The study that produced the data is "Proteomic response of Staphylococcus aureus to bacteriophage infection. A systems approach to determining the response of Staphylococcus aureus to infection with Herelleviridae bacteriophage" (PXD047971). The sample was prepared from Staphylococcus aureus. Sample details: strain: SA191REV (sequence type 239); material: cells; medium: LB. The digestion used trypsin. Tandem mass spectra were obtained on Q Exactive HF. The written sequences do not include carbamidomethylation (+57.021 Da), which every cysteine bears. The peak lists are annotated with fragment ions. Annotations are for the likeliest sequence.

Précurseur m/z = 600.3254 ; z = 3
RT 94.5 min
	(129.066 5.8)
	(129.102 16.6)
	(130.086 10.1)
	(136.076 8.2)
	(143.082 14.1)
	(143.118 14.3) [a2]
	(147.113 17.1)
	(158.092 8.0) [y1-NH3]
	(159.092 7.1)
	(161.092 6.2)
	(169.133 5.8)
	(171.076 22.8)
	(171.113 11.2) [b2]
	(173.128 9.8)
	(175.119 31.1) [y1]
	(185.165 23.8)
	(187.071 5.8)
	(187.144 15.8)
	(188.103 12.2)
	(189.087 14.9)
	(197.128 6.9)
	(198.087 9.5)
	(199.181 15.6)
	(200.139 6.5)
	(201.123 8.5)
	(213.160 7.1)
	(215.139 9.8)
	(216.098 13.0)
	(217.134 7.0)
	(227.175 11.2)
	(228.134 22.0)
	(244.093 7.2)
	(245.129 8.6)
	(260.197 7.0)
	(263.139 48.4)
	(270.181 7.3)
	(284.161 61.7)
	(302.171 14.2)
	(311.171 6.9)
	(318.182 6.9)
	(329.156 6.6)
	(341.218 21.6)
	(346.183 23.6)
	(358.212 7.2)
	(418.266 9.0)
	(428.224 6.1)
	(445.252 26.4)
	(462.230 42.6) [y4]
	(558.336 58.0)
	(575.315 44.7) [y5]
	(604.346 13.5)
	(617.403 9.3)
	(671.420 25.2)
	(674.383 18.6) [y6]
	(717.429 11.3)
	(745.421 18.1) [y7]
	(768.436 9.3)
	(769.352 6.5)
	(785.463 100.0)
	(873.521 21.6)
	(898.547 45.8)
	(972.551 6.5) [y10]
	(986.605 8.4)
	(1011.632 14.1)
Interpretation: LGEGVEELGGLAVIGTER (0.90)
Monoisotopic mass: 1797.9472 Da; Share of listed intensity explained: 18%; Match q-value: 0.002; Protein match: Protein translocase subunit SecA 1 (secA1, Q99VM2); Location: 501-518; Taxon: Staphylococcus aureus; Measured neutral mass: 1797.954 Da; Residues the ladder does not order: L1-G2, E3-L8, G9-L11, G15-E17
Probable co-eluting peptide: STLINILVGNR, 2+, precursor 600.36. Ions: b2 = 189.087, b3 = 302.171, y3 = 346.183, y4 = 445.252, y5 = 558.336, y6 = 671.420, y7 = 785.463, y8 = 898.547, y9 = 1011.632